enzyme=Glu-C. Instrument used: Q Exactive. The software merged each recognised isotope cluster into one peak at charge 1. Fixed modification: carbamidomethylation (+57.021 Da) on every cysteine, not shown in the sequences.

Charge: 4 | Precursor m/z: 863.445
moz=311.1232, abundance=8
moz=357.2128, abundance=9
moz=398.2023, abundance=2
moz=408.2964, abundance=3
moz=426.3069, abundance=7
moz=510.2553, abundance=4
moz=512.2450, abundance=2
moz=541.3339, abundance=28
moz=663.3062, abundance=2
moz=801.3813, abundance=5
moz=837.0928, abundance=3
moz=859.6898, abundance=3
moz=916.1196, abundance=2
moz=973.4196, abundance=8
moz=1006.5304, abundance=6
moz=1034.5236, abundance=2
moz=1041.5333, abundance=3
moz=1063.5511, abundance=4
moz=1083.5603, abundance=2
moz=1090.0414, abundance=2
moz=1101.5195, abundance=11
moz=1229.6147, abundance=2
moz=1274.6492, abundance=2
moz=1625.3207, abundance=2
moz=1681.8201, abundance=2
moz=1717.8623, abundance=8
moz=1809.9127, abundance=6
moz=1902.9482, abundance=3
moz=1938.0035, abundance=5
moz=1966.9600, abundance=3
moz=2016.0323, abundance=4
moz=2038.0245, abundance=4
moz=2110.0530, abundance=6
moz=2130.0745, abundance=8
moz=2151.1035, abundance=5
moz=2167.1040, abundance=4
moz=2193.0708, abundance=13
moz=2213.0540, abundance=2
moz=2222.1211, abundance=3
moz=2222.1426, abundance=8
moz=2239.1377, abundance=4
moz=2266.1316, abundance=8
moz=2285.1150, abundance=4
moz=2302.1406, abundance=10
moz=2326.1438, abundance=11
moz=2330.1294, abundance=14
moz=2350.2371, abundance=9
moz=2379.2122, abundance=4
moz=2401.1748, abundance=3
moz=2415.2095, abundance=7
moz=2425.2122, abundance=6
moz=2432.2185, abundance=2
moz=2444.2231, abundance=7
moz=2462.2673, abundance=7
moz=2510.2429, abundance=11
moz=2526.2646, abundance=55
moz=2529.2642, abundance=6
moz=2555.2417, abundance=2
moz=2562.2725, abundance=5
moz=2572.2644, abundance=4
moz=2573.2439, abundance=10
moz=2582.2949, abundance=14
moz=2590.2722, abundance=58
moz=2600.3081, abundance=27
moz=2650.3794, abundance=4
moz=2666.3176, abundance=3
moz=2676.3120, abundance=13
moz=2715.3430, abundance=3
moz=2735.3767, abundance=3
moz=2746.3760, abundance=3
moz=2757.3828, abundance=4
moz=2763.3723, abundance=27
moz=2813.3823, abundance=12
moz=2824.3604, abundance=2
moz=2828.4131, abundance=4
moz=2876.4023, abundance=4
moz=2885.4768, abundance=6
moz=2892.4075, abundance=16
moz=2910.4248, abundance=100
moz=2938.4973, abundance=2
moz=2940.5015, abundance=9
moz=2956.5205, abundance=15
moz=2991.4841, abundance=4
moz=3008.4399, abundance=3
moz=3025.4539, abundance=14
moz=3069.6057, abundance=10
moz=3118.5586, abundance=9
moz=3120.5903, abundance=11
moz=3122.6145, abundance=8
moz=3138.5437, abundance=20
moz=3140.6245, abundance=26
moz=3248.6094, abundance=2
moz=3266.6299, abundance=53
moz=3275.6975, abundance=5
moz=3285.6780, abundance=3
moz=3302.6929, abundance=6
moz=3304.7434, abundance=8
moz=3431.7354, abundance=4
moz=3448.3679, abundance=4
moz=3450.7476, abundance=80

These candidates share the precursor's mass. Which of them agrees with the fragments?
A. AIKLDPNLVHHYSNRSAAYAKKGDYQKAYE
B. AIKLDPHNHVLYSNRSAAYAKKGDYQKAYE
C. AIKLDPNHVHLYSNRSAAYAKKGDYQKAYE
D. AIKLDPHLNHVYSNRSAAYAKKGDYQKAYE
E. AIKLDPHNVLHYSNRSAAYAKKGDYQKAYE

B: AIKLDPHNHVLYSNRSAAYAKKGDYQKAYE. Matched ions (b and y): 20 for A, 24 for B, 22 for C, 21 for D and 22 for E.

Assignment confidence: 99%
Marked peaks: y2 (311.1232), int KLD (357.2128), b4-H2O (408.2964), b4 (426.3069), y4 (510.2553), b5 (541.3339), y6 (801.3813), y8 (973.4196), y9 (1101.5195), y10 (1229.6147), b19 (2151.1035), y19 (2213.0540), b20 (2222.1426), y20 (2326.1438), b21 (2350.2371), y21 (2425.2122), y22 (2562.2725), b24 (2650.3794), y23 (2676.3120), y24 (2813.3823), y25-H2O (2892.4075), y25 (2910.4248), y26-NH3 (3008.4399), y26 (3025.4539), b27 (3069.6057), b28-H2O (3122.6145), y27 (3138.5437), b28 (3140.6245), y28-H2O (3248.6094), y28 (3266.6299), b29-H2O (3285.6780), precursor (3450.7476)